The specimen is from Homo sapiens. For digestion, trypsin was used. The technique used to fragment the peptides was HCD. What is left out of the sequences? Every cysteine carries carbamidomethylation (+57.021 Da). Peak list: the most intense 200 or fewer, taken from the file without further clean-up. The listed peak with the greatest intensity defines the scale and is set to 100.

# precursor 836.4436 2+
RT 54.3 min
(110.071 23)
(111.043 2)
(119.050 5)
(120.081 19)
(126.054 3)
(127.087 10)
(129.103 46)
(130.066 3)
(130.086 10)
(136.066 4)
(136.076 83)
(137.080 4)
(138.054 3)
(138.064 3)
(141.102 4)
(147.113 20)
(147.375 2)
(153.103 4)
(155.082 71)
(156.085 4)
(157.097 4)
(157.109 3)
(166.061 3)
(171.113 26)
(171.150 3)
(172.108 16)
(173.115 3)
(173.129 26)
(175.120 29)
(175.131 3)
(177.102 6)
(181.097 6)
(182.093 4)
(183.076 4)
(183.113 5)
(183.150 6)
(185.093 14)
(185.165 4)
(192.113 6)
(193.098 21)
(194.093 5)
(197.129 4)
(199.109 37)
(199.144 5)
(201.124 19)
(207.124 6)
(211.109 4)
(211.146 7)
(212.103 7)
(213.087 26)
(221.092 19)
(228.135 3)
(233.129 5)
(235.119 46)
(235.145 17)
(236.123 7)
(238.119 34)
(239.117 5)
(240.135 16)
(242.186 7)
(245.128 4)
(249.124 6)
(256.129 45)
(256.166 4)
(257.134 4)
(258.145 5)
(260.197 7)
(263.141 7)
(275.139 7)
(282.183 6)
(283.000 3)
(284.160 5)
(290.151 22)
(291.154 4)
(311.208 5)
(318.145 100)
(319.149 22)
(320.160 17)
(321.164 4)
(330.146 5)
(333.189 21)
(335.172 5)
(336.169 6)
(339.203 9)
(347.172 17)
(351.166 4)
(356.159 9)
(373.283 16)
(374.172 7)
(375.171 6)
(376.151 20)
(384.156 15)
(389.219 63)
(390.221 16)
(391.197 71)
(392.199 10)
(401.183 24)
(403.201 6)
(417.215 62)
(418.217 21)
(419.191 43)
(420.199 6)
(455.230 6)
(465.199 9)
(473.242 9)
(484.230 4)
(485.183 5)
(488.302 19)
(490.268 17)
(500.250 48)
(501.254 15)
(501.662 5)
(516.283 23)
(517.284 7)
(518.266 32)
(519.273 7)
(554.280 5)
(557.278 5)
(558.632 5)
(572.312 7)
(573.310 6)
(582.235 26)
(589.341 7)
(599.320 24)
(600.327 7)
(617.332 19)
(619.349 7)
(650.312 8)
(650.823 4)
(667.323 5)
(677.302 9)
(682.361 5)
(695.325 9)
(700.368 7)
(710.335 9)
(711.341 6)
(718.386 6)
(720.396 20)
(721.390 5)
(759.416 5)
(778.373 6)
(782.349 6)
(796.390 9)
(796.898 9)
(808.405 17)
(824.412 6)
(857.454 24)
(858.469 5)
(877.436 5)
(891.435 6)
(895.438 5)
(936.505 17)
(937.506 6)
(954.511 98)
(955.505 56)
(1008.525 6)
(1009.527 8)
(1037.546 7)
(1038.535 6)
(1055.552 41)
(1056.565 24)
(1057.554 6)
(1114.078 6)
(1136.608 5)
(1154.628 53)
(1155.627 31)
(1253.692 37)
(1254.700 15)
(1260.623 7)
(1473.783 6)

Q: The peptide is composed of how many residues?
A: It contains 15 residues.

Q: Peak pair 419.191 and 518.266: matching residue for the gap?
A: The gap comes to 99.075. The residue that fits is valine (V), residue mass 99.068.

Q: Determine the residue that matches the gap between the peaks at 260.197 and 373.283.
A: A gap of 113.086 fits leucine or isoleucine (L/I), residue mass 113.084.

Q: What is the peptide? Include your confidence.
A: TPGYVVTPHTMN(deam)LLK
Confidence: 99%

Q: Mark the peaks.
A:
ion	m/z
Imm-H	110.071
internal PG-CO	127.087
y1-H2O	129.103
y1-NH3	130.086
Imm-Y	136.076
Imm-Y M+1	137.080
y1	147.113
internal PG	155.082
internal PG M+1	156.085
a2	171.113
internal VV-CO	171.150
internal VT-CO	173.129
b2-H2O	181.097
internal VT-H2O	183.113
internal GY-CO	193.098
b2	199.109
internal VV	199.144
internal VT	201.124
internal PH-CO	207.124
internal GY	221.092
a3	228.135
internal PH	235.119
internal YV-CO	235.145
internal PH M+1	236.123
b3-H2O	238.119
y2-H2O	242.186
b3	256.129
b3 M+1	257.134
y2	260.197
internal YV	263.141
internal PGY	318.145
internal PGY M+1	319.149
internal GYV	320.160
internal GYV M+1	321.164
internal TPH	336.169
y3	373.283
a4	391.197
a4 M+1	392.199
b4-H2O	401.183
internal PGYV	417.215
internal PGYV M+1	418.217
b4	419.191
internal MN(deam)LL	473.242
internal HTMN(deam)	485.183
y4	488.302
a5	490.268
b5-H2O	500.250
b5-H2O M+1	501.254
internal PGYVV	516.283
internal PGYVV M+1	517.284
b5	518.266
b5 M+1	519.273
internal PHTMN(deam)	582.235
b6-H2O	599.320
b6-H2O M+1	600.327
b6	617.332
y5	619.349
b12++	650.312
b7-H2O	700.368
b7	718.386
y6	720.396
y7	857.454
y8-H2O	936.505
y8-H2O M+1	937.506
y8	954.511
y9-H2O	1037.546
y9-NH3	1038.535
y9	1055.552
y10-H2O	1136.608
y10	1154.628
y10 M+1	1155.627
y11	1253.692
y11 M+1	1254.700
y13	1473.783

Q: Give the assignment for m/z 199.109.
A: Assignment for m/z 199.109: b2, i.e. the first 2 residues (TP), charge 1+.

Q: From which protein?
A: Glutamine--tRNA ligase (QARS1, P47897), residues 240 to 254.